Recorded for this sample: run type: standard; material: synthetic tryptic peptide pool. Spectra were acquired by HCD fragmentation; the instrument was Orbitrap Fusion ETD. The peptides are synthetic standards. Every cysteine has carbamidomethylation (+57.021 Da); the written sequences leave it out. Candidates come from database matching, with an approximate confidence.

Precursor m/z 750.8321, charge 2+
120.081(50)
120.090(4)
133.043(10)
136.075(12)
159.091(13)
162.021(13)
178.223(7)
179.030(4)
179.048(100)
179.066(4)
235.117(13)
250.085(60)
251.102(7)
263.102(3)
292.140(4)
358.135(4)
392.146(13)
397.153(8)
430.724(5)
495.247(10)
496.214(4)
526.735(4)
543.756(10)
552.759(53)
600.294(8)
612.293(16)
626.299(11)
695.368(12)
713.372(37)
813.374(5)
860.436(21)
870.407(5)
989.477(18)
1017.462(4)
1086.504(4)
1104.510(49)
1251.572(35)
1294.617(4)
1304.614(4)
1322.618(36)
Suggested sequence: PHGPPGGLFEDFAC
Reliability: 99%
Not ruled out: none found
Matched intensity: 84% | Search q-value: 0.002 | Specificity: one end was not made by the enzyme | Order not shown by the fragments: P1-H2, P4-G7
Peak assignments: 179.048 [y1] | 250.085 [y2] | 397.153 [y3] | 235.117 [b2] | 292.140 [b3] | 600.294 [b7] | 713.372 [b8] | 860.436 [b9] | 430.724 [b9^2] | 989.477 [b10] | 495.247 [b10^2] | 1104.510 [b11] | 552.759 [b11^2] | 1251.572 [b12] | 626.299 [b12^2] | 1322.618 [b13] | 695.368 [b8-H2O] | 1086.504 [b11-H2O] | 543.756 [b11-H2O^2] | 1304.614 [b13-H2O] | 1294.617 [a13] | 263.102 [internal DF] | 392.146 [internal FED] | 120.081 [immonium F] | 133.043 [immonium C(cam)]